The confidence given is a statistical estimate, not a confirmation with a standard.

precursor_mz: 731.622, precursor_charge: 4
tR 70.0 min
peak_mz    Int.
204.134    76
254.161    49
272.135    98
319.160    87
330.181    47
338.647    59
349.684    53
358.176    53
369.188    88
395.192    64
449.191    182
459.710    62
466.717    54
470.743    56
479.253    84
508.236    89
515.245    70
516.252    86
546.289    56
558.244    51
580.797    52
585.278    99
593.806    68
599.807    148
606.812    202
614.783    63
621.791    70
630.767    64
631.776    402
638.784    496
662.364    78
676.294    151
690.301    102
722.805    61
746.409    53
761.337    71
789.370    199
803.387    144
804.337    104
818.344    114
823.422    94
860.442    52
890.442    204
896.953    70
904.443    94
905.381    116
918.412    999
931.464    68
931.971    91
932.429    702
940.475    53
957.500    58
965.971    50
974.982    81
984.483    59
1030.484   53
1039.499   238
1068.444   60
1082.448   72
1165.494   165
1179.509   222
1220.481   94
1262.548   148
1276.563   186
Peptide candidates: {"RFTSLGIDVYIGHGEFSSPNTVQVN(+0.98)GK": "60%"}
Fragment assignments: 204.134 -> y2, 319.160 -> y3, 470.743 -> y9-NH3++, 479.253 -> y9++, 546.289 -> y5, 662.364 -> b6, 746.409 -> y7, 823.422 -> b15++, 860.442 -> y8, 896.953 -> b16++, 931.464 -> b17-H2O++, 931.971 -> b17-H2O++ isotope, 940.475 -> b17++, 957.500 -> y9, 974.982 -> b18-H2O++

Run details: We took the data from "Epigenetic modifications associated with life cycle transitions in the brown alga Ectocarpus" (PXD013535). Species: Ectocarpus siliculosus. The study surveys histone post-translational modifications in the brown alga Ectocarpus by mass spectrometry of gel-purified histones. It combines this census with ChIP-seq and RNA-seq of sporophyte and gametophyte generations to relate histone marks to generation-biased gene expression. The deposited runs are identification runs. Recorded for this sample: strain: Ec32; material: histones from isolated nuclei; extract: acid-extracted histones, SDS-PAGE gel band, protease digest. Digest: trypsin. Precursors were fragmented using HCD; instrument: Q Exactive HF-X.